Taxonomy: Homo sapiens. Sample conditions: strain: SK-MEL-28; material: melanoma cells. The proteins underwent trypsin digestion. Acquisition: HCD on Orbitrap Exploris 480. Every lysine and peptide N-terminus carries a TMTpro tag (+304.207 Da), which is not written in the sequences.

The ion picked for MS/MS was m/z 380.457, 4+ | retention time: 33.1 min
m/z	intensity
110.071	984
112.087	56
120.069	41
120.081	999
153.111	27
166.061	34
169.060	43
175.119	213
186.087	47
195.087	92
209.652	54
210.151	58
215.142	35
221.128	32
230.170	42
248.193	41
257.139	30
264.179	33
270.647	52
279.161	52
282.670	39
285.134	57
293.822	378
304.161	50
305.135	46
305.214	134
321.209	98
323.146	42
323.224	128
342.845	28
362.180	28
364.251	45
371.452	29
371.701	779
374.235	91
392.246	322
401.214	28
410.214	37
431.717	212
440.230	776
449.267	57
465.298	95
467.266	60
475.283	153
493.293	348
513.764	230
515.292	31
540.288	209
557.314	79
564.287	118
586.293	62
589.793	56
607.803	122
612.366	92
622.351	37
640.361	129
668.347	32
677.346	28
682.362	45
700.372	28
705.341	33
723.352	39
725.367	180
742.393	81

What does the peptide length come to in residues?
It has 10 residues.

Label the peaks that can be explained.
Imm-H 110.071; Imm-R-NH3 112.087; Imm-F 120.081; y1+ 175.119; GQ internal 186.087; HG internal 195.087; FH-CO internal 257.139; y4-NH3++ 270.647; y4++ 279.161; FH internal 285.134; y7+++ 293.822; y2+ 304.161; whole tag 305.214; HGQ internal 323.146; y8+++ 342.845; a1+ 364.251; y6++ 371.701; b1+ 392.246; y7-NH3++ 431.717; y7++ 440.230; a2+ 465.298; b2-H2O+ 475.283; b2+ 493.293; y8++ 513.764; y4-NH3+ 540.288; y4+ 557.314; y9++ 564.287; a3+ 612.366; b3-H2O+ 622.351; b3+ 640.361; y5-NH3+ 668.347; y6-NH3+ 725.367; y6+ 742.393

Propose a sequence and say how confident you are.
STFHGQPRER, probability 0.99

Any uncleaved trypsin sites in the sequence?
1; cleavage was missed after R8.

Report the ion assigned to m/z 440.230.
What appears at m/z 440.230 is y7++, namely the last 7 residues (HGQPRER), charge 2+.